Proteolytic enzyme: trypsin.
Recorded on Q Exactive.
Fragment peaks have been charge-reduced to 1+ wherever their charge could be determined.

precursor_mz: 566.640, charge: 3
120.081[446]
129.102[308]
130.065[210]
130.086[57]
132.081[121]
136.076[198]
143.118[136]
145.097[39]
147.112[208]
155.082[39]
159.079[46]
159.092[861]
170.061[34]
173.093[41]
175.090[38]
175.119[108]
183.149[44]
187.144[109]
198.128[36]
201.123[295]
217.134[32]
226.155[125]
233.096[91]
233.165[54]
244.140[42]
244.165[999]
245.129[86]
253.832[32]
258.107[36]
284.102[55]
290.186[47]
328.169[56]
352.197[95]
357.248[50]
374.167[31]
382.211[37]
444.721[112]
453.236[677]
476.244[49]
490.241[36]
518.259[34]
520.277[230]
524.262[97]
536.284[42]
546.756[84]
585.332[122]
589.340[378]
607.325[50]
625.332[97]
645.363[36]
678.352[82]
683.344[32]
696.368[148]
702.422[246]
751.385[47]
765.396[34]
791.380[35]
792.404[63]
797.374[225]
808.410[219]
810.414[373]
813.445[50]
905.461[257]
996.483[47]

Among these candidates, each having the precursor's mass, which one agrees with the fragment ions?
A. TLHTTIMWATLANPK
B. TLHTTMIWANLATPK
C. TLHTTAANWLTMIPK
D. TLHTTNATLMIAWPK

Answer: C

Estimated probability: 99%
Fragment matches: y(2) (244.165), imm W (159.092), y(5) (589.340), b(8) (810.414), y(1)-H2O (129.102), y(6) (702.422), y(1) (147.112), b(7) (696.368), y(2)-H2O (226.155), a(2) (187.144), b(6) (625.332), b(3) (352.197), internal-TM (233.096), b(7)-H2O (678.352), b(8)-H2O (792.404), y(1)-NH3 (130.086), b(6)-H2O (607.325), y(3) (357.248), b(9) (996.483), b(5)-H2O (536.284), internal-TA (173.093), internal-TA-CO (145.097), internal-TA-H2O (155.082), b(9)-NH3^2 (490.241)